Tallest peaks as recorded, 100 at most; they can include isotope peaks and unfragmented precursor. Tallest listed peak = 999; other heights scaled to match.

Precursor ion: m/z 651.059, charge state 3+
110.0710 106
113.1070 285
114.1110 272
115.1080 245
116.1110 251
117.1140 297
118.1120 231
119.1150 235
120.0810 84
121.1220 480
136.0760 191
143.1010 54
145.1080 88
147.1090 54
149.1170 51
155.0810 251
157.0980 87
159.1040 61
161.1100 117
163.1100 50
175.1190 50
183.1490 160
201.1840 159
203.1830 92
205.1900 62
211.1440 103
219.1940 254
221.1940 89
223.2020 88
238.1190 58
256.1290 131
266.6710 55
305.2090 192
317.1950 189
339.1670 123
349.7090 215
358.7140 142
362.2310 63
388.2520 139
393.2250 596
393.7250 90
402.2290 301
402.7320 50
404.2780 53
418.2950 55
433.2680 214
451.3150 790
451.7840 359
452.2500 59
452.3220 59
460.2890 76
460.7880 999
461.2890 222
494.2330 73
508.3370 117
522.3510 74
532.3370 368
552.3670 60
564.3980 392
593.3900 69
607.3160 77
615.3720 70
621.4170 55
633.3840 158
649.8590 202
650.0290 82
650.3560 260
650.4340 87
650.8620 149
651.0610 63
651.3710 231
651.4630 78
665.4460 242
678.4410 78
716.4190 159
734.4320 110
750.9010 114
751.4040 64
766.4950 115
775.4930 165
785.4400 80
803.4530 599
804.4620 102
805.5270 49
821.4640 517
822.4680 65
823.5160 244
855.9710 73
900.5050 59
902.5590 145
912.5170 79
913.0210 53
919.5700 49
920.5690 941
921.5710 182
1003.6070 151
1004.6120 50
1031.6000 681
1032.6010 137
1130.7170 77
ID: [iTRAQ8plex]-GAVTTSPLPGTTLK[iTRAQ8plex] 0.99
Mods: an iTRAQ 8-plex tag on the N-terminus and an iTRAQ 8-plex tag on K14
Theoretical neutral mass: 1950.1611 Da
Protein match: G domain-containing protein (PHATRDRAFT_40200, B7GAR9)
Taxon: Phaeodactylum tricornutum
Precursor neutral mass: 1950.155 Da
Residues whose order the peaks leave open: P7-L8
Fragment matches:
m/z 113.1070: tag reporter
m/z 114.1110: tag reporter
m/z 115.1080: tag reporter
m/z 116.1110: tag reporter
m/z 117.1140: tag reporter
m/z 118.1120: tag reporter
m/z 119.1150: tag reporter
m/z 121.1220: tag reporter
m/z 155.0810: internal PG
m/z 183.1490: internal PL-CO
m/z 211.1440: internal PL
m/z 238.1190: internal PGT-H2O
m/z 256.1290: internal PGT
m/z 305.2090: intact tag
m/z 362.2310: b1
m/z 433.2680: b2
m/z 451.3150: y1
m/z 451.7840: y6-H2O++
m/z 452.3220: y1 M+1
m/z 460.7880: y6++
m/z 461.2890: y6++ M+1
m/z 532.3370: b3
m/z 564.3980: y2
m/z 615.3720: b4-H2O
m/z 633.3840: b4
m/z 651.0610: prec+++
m/z 665.4460: y3
m/z 716.4190: b5-H2O
m/z 734.4320: b5
m/z 766.4950: y4
m/z 803.4530: b6-H2O
m/z 804.4620: b6-H2O M+1
m/z 821.4640: b6
m/z 822.4680: b6 M+1
m/z 823.5160: y5
m/z 900.5050: b7-H2O
m/z 902.5590: y6-H2O
m/z 920.5690: y6
m/z 921.5710: y6 M+1
m/z 1003.6070: a8
m/z 1004.6120: a8 M+1
m/z 1031.6000: b8
m/z 1032.6010: b8 M+1

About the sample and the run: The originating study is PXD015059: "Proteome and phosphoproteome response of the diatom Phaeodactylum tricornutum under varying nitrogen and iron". Organism: Phaeodactylum tricornutum. The sample: material: cells. The peptides result from digestion with trypsin. Instrument = LTQ Orbitrap Velos.